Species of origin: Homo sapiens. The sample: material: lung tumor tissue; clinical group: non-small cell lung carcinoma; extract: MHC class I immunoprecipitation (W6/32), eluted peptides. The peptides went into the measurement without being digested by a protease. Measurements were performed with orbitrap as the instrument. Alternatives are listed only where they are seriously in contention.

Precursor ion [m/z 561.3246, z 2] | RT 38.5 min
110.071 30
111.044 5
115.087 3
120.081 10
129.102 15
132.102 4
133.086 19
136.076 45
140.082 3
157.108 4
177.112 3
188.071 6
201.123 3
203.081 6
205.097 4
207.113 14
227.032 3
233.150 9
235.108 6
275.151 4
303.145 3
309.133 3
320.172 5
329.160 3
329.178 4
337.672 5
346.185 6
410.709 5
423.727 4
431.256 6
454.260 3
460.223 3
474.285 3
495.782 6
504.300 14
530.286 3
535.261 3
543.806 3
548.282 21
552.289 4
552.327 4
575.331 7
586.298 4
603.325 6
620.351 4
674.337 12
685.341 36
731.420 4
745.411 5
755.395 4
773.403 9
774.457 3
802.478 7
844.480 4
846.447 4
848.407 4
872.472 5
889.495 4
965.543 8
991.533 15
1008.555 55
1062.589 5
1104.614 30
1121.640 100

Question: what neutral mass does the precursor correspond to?
1120.635 Da, the result of (m/z minus 1.00728) times 2.

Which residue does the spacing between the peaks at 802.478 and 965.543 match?
The spacing comes out at 163.065. That corresponds to tyrosine (Y), residue mass 163.063.

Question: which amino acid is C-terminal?
L/I (leucine or isoleucine).

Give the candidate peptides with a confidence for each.
RYTNRVVTL (prob. 99%)

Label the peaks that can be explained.
y1 = 132.102 | immonium Y = 136.076 | y2 = 233.150 | b2-NH3 = 303.145 | b2 = 320.172 | b5-NH3 2+ = 337.672 | b5 2+ = 346.185 | b8 2+ = 495.782 | b4 = 535.261 | b5-NH3 = 674.337 | b6-NH3 = 773.403 | y7 = 802.478 | b7-NH3 = 872.472 | b7 = 889.495 | y8 = 965.543 | parent = 1121.640